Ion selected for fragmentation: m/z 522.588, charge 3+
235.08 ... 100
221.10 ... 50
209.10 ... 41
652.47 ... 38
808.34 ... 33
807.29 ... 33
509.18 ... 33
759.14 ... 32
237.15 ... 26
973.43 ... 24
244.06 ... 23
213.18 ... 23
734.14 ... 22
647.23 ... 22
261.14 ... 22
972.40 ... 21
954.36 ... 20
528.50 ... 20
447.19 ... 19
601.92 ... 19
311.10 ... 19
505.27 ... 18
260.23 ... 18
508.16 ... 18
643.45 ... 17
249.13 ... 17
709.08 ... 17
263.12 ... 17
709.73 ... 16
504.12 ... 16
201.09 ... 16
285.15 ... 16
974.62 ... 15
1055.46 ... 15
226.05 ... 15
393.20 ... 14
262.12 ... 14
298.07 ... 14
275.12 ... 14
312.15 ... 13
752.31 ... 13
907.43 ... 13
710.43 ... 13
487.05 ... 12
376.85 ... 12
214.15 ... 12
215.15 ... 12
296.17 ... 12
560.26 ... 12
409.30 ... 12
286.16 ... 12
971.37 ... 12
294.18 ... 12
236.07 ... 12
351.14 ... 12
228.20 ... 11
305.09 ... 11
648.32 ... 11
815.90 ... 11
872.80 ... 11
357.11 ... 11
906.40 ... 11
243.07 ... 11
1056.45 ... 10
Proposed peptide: DFTFTSDSGVFSKK (0.99)
PTMs: none
Elemental formula: C71H104N16O24
Monoisotopic mass: 1564.7409 Da
Intensity explained: 27%
Bond coverage: 8 of 13
Source protein: Uncharacterized protein YbxB (ybxB, P37872)
Location: 27-40
Organism: Bacillus subtilis
Measured neutral mass: 1564.742 Da
Order not shown by the fragments: D1-F2, S6-D7, S8-V10, F11-S12
Fragment assignments:
mz,ion
235.08,a2
263.12,b2
275.12,y2
376.85,y7 2+
509.18,y4
528.50,y10 2+
601.92,y11 2+
652.47,y12 2+
710.43,b13 2+
752.31,y7
954.36,y9
1055.46,y10
1056.45,y10 iso1

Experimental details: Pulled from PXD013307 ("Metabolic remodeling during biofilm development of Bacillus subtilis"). This sample is of Bacillus subtilis subsp. subtilis NCIB 3610 = ATCC 6051 = DSM 10 origin. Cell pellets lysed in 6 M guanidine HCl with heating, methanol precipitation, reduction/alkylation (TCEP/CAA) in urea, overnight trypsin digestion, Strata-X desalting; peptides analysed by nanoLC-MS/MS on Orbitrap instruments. The sample: strain: NCIB 3610; material: pellicle biofilm cells; time: 28 h. Protein digestion was performed with trypsin. Dissociation method: HCD. Expect fragment mass errors of up to 0.5 m/z.